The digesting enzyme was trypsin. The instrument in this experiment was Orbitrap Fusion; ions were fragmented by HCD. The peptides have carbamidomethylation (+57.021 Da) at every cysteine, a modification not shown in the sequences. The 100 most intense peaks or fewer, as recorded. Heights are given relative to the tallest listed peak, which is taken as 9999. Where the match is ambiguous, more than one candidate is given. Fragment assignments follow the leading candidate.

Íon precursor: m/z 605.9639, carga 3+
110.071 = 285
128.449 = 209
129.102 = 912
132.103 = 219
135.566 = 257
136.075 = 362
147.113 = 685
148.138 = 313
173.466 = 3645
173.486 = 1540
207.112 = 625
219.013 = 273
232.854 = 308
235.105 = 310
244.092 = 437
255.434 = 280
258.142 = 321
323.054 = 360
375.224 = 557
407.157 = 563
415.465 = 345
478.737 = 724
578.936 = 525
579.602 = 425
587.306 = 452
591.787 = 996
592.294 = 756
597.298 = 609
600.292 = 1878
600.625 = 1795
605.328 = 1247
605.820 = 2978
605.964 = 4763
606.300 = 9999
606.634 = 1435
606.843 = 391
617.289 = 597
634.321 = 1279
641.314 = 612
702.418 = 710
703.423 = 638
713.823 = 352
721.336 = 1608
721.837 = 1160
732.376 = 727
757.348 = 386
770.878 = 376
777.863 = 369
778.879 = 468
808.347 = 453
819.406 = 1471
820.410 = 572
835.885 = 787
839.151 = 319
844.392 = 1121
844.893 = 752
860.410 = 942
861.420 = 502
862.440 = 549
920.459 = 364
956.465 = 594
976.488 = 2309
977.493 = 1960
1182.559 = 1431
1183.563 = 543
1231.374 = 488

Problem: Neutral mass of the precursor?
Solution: It comes to 1814.870 Da, via (m/z − 1.00728) × 3.

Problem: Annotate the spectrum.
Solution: y1 +K = 147.11, y3 +VE = 375.22, y6 +ELD = 732.38, y7 +S = 819.41, y8 +H = 956.47, y8++ = 478.74, y10 +PE = 1182.56, y10++ = 591.79, y11++ +V = 641.31, y14++ +DQY = 844.39, b5 = 634.32, b7 +PE = 860.41, b12++ = 721.34, y1-H2O = 129.10, y2-H2O = 258.14, y14-NH3++ = 835.89, b5-NH3 = 617.29, precursor-NH3+++ = 600.29, precursor+++ = 605.96, int DQ = 244.09, int DQY = 407.16, imm. H = 110.07, imm. Y = 136.08, y10++ 13C = 592.29, precursor-NH3+++ 13C = 600.63, precursor+++ 13C = 606.30, precursor+++ 13C2 = 606.63, b12++ 13C = 721.84, y7 13C = 820.41, y14++ 13C = 844.89, b7 13C = 861.42, y10 13C = 1183.56

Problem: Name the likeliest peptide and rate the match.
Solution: KDQYVPEHSELDVEK (near certain)

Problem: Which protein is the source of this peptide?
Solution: 40S ribosomal protein S17 (rps17b, B6K676), residues 81 to 95 (not unique: other genes encoding it, 1).

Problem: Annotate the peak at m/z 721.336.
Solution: m/z 721.336 = b12++; the first 12 residues (KDQYVPEHSELD), charge 2+.

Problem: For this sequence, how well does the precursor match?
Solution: Calculated m/z: 605.9635; error: +0.7 ppm.